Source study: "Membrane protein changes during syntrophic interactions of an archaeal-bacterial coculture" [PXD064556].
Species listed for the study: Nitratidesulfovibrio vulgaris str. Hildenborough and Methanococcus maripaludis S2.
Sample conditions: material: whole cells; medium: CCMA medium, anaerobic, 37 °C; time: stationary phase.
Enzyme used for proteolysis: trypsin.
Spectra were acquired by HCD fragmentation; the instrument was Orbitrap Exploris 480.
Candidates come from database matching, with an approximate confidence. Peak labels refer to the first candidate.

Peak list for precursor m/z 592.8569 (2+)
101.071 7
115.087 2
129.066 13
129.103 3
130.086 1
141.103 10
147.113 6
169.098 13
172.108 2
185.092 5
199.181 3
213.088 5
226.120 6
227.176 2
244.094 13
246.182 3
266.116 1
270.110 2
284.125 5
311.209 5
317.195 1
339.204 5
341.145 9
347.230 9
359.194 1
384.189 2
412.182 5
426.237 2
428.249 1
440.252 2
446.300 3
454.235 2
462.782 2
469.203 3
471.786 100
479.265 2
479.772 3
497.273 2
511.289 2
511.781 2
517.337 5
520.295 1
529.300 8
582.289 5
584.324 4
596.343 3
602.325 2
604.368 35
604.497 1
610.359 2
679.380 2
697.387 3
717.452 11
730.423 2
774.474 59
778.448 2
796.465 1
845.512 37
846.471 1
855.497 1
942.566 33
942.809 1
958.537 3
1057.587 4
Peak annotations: 199.181: a2; 227.176: b2; 317.195: y3; 479.772: y9++; 584.324: y6-H2O; 602.325: y6; 730.423: y7; 958.537: y9
Match: LIIDKAVDAAR (90%)
Elemental formula: C52H93N15O16 | Calculated monoisotopic mass: 1183.6925 Da | Precursor mass error: +5.7 ppm | Explained intensity: 4% | Bond coverage: 4 of 10 | Protein match: DNA gyrase subunit B (gyrB, Q72G57)
Probably co-isolated: GADPAGISAVTVK/2 at m/z 593.33, with 129.066: b2; 147.113: y1; 244.094: b3; 246.182: y2; 341.145: b4; 347.230: y3; 412.182: b5; 446.300: y4; 469.203: b6; 517.337: y5; 582.289: b7; 604.368: y6; 717.452: y7; 774.474: y8; 845.512: y9; 942.566: y10; 1057.587: y11